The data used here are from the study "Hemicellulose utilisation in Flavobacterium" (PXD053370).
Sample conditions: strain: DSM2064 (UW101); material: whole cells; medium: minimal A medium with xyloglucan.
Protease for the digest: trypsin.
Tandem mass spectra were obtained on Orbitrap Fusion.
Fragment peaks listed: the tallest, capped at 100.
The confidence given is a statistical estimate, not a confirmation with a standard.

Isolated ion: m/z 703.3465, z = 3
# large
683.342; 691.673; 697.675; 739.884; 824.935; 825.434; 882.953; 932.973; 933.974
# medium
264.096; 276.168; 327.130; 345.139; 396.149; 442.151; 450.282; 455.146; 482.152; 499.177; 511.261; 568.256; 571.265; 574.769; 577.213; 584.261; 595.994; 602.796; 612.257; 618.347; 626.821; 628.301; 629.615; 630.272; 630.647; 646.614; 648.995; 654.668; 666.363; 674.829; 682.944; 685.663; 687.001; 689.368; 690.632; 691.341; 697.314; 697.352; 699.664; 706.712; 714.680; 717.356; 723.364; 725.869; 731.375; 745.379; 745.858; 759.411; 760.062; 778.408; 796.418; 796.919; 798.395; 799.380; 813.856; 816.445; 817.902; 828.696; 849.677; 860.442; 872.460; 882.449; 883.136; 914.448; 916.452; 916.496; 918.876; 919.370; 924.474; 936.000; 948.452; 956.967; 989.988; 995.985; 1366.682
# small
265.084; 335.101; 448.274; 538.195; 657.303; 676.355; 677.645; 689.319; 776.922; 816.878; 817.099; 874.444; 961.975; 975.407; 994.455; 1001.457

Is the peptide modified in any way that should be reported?
No, nothing to report.

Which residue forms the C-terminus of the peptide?
Residue: lysine (K).

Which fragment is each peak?
327.130 b3-H2O
345.139 b3
442.151 b4-H2O
448.274 y4
499.177 b5-H2O
612.257 b6-H2O
630.272 b6
674.829 y11-NH3++
683.342 y11++
697.675 p-NH3+++
731.375 y12-NH3++
739.884 y12++
796.418 y13++
824.935 y14++
825.434 y14++ isotope
882.449 y15++
932.973 y16++
989.988 y17++
994.455 b9

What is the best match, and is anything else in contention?
ENTDGILNHIENYFTSLK [0.99]

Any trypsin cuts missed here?
Missed cleavages: none.

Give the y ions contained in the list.
y4, y11, y12, y13, y14, y15, y16 and y17.

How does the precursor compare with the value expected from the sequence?
Computed m/z 703.3480, giving -2.1 ppm error.

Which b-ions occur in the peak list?
b3, b6 and b9.